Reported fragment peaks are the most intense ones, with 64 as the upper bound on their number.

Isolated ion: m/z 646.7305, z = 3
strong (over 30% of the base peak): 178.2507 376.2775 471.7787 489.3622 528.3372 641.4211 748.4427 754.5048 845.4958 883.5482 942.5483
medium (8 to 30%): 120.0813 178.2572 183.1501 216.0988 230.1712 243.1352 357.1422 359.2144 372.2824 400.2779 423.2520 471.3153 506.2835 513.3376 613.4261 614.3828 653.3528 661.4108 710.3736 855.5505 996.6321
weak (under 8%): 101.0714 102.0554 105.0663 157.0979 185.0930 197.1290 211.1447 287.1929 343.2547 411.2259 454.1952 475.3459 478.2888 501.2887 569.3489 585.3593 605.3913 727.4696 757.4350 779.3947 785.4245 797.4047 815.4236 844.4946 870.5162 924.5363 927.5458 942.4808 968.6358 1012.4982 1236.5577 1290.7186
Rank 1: (tmt)-GLAGLLEIPPSGDIK(tmt), 0.99
Chemical formula: C83[13C]8H154N18[15N]2O25; Mass error: +4.8 ppm; Share of listed intensity explained: 72%; Bond coverage: 13 of 14; From protein: Plasmid stabilization system (Dhaf_3697, B8FR26); Observed mass: 1937.170 Da; Order not fixed by the main ion series: G12-D13
Assigned peaks: b7 = 883.5482 | b5 = 641.4211 | y7 2+ = 471.7787 | y7 = 942.5483 | b6 = 754.5048 | y1 = 376.2775 | b4 = 528.3372 | y6 = 845.4958 | y2 = 489.3622 | y5 = 748.4427 | tag ion = 230.1712 | a5 = 613.4261 | y4 = 661.4108 | y6 2+ = 423.2520 | b3 = 471.3153 | b2 = 400.2779 | internal IP-CO = 183.1501 | a7 = 855.5505 | b8 = 996.6321 | a2 = 372.2824 | internal PSGD = 357.1422 | internal LE = 243.1352 | internal PS = 185.0930 | b1 = 287.1929 | internal PS-CO = 157.0979 | internal PPSGD = 454.1952 | internal IP = 211.1447 | y7-H2O = 924.5363 | a8 = 968.6358 | immonium E = 102.0554

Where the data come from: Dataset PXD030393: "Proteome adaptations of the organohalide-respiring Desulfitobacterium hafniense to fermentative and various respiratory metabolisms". Material from Desulfitobacterium hafniense DCB-2 was analysed. Conditions of this sample: strain: DCB-2; material: cells; extract: OFF-Gel peptide fraction; fraction: 02. Protease: trypsin. Recorded with HCD fragmentation (instrument: Orbitrap Fusion Lumos).